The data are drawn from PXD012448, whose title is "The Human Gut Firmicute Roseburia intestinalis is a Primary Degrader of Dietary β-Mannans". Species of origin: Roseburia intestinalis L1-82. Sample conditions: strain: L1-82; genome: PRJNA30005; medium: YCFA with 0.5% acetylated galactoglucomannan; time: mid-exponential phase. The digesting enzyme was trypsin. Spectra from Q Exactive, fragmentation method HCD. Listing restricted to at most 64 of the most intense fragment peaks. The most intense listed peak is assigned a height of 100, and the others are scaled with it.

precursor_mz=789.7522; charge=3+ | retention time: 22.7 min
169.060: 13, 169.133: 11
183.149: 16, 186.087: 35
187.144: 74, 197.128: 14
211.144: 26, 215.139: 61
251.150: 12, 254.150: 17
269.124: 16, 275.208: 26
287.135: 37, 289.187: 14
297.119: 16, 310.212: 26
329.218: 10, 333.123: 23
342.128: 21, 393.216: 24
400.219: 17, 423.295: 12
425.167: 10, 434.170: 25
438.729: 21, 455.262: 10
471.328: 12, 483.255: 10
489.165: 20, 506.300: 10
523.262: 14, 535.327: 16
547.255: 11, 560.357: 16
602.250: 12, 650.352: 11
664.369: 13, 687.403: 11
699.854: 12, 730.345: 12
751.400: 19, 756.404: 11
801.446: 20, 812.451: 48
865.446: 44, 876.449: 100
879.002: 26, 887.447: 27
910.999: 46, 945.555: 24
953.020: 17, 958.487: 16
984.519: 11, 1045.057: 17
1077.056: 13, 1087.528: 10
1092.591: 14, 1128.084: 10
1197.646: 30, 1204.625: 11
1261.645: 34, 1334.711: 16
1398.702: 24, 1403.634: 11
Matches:
  LTGQM(+15.99)PLVLHGGTGIPEDM(+15.99)IKK: confident, 99%
Mods: oxidation on M5 and oxidation on M19 | Calculated mass: 2366.2338 Da | Error: +0.4 ppm | Share of listed intensity explained: 67% | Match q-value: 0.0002 | From protein: Fructose-1,6-bisphosphate aldolase, class II (fba, C7G5D8) | Position in protein: 198-219 | Order taken from the database: L1-T2, G3-Q4, P6-V8, G12-I15, P16-E17, M19-I20
Assigned peaks:
y7 876.449
a2 187.144
b2 215.139
y7-CH4SO 812.451
y17²⁺ 910.999
int. TGQ 287.135
y12 1261.645
y12-CH4SO 1197.646
y17-CH4SO²⁺ 879.002
int. PLV 310.212
y2 275.208
int. TGQM(+15.99) 434.170
y13 1398.702
int. GQM(+15.99) 333.123
int. PED 342.128
y7²⁺ 438.729
int. PEDM(+15.99) 489.165
b3-H2O 254.150
b4 400.219
y20-CH4SO²⁺ 1045.057
y4 535.327
y13-CH4SO 1334.711
int. PLVLH 560.357
int. TGQ-H2O 269.124
b2-H2O 197.128
y20²⁺ 1077.056
int. PLVL 423.295
y13²⁺ 699.854
int. PEDM(+15.99)I 602.250
y4-CH4SO 471.328
int. PEDM(+15.99)IK 730.345
y11 1204.625
y18²⁺ 984.519
b5 547.255
y14²⁺ 756.404
y5 650.352
b5-CH4SO 483.255
Looks chimeric with: GGEDSTKIVAESDNVNSSAIM(+15.99)VK [z=3] - y3 393.216, y4 506.300, y6 664.369, y7 751.400, y8 865.446, b9 887.447, b10 958.487, b11 1087.528, b14 1403.634